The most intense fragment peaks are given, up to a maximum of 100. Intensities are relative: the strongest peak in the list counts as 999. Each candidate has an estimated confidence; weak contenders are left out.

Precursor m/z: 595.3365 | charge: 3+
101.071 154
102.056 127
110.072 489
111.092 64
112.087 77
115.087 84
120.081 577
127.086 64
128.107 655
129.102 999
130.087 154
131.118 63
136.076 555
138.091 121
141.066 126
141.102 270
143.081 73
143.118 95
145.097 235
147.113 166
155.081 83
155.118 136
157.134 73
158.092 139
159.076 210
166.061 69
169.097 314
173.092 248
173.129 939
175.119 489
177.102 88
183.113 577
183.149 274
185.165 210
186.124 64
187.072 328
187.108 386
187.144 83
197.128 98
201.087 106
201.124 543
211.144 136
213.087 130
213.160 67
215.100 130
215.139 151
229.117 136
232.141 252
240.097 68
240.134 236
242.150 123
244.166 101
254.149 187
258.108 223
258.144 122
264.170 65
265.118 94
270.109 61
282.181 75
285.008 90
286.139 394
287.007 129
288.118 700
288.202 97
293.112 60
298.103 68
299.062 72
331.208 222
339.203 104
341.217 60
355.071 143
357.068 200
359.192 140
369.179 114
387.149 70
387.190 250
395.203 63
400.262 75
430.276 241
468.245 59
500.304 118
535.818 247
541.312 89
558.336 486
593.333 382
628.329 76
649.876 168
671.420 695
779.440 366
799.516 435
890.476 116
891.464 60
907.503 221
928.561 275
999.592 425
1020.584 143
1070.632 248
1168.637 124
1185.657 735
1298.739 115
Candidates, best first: {"VTADVIN(+0.98)AAEKLQVVGR": "99%"}
Mods: deamidation on N7; Formula: C77H134N22O26; Share of listed intensity explained: 49%; Measured neutral mass: 1782.988 Da
Fragment ions: y1 = 175.119, y2 = 232.141, y3 = 331.208, y4 = 430.276, y5 = 558.336, y6 = 671.420, y7 = 799.516, y7++ = 400.262, y8 = 928.561, y9 = 999.592, y9++ = 500.304, y10 = 1070.632, y10++ = 535.818, y11 = 1185.657, y11++ = 593.333, y12 = 1298.739, y12++ = 649.876, b2 = 201.124, b4 = 387.190, y1-NH3 = 158.092, y5-NH3 = 541.312, y11-NH3 = 1168.637, b2-H2O = 183.113, b3-H2O = 254.149, b4-H2O = 369.179, b5-H2O = 468.245, a2 = 173.129, a3 = 244.166, a4 = 359.192, internal N(+0.98)AA = 258.108, internal TAD-H2O = 270.109, internal ADV = 286.139, internal TAD = 288.118, internal LQV = 341.217, internal N(+0.98)AAE = 387.149, Q immonium = 101.071, E immonium = 102.056, R-NH3 immonium = 112.087

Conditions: Species of origin: Homo sapiens. Conditions of this sample: strain: HUVEC (primary human umbilical vein endothelial cells); material: endothelial cells; treatment: interleukin 1-beta; extract: cytoplasmic fraction; method: Q Exactive, data-dependent acquisition, label-free. Digestion of the proteins employed trypsin. Fragmented using HCD.